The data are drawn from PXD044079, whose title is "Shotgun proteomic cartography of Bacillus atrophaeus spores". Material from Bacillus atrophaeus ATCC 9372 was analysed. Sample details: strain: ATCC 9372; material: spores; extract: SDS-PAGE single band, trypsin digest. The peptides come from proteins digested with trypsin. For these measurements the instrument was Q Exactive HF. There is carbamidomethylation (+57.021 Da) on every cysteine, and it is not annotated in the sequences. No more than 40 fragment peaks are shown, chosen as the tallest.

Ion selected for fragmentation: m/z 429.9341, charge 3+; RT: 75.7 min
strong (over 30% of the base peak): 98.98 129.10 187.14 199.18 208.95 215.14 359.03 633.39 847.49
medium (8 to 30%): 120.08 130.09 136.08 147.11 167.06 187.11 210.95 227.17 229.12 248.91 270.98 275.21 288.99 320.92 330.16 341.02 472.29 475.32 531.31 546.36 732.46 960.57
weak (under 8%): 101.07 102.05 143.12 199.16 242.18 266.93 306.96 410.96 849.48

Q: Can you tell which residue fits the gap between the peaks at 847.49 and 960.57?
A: A gap of 113.08 fits leucine or isoleucine (L/I), residue mass 113.08.

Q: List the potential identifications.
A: LLTLDVSASIKK
Estimated confidence: secure

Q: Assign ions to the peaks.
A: {"129.10": "y1-H2O", "130.09": "y1-NH3", "147.11": "y1", "199.18": "a2", "227.17": "b2", "275.21": "y2", "330.16": "int TLD", "475.32": "y4", "531.31": "y10 2+", "546.36": "y5", "633.39": "y6", "732.46": "y7", "847.49": "y8", "960.57": "y9"}

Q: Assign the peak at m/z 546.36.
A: It is y5 at m/z 546.36: the last 5 residues (ASIKK), charge 1+.

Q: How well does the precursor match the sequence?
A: theoretical_mz=429.9343; error=-0.4 ppm.

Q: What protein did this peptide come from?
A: Bifunctional purine biosynthesis protein PurH (purH, A0ABM5LTC5), residues 350 to 361.

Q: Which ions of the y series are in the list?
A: y1, y2, y4, y5, y6, y7, y8, y9 and y10.